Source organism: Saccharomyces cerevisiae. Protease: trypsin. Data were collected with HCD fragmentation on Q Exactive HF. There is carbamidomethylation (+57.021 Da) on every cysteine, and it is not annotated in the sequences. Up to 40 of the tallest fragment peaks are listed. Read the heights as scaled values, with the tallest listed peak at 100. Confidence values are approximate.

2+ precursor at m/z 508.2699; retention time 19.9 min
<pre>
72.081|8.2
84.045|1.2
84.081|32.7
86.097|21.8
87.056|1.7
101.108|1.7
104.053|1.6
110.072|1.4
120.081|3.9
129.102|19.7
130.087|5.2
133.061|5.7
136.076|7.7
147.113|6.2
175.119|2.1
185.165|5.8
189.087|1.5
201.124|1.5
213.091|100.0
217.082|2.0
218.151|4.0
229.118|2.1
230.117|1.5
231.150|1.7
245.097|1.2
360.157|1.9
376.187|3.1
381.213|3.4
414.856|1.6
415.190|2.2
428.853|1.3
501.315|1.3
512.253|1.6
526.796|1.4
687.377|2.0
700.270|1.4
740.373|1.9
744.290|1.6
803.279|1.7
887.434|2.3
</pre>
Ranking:
1. KFDLMYAK, probability 0.98
Chemical formula: C48H74N10O12S
Calculated mass: 1014.5208 Da
Mass error: +4.3 ppm
Explained intensity: 44%
Backbone bonds with an ion: 6 of 7
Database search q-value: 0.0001
Precursor neutral mass: 1014.525 Da
Ion assignments:
<pre>
72.081|8.2 unknown
84.045|1.2 unknown
84.081|32.7 imm. K-NH3
86.097|21.8 imm. L/I
87.056|1.7 unknown
101.108|1.7 a1
104.053|1.6 imm. M
110.072|1.4 unknown
120.081|3.9 imm. F
129.102|19.7 y1-H2O
130.087|5.2 y1-NH3
133.061|5.7 unknown
136.076|7.7 imm. Y
147.113|6.2 y1
175.119|2.1 unknown
185.165|5.8 unknown
189.087|1.5 unknown
201.124|1.5 y2-NH3
213.091|100.0 unknown
217.082|2.0 unknown
218.151|4.0 y2
229.118|2.1 unknown
230.117|1.5 unknown
231.150|1.7 unknown
245.097|1.2 unknown
360.157|1.9 internal-DLM
376.187|3.1 internal-FDL
381.213|3.4 y3
414.856|1.6 unknown
415.190|2.2 unknown
428.853|1.3 unknown
501.315|1.3 unknown
512.253|1.6 y4
526.796|1.4 unknown
687.377|2.0 unknown
700.270|1.4 unknown
740.373|1.9 y6
744.290|1.6 unknown
803.279|1.7 unknown
887.434|2.3 y7
</pre>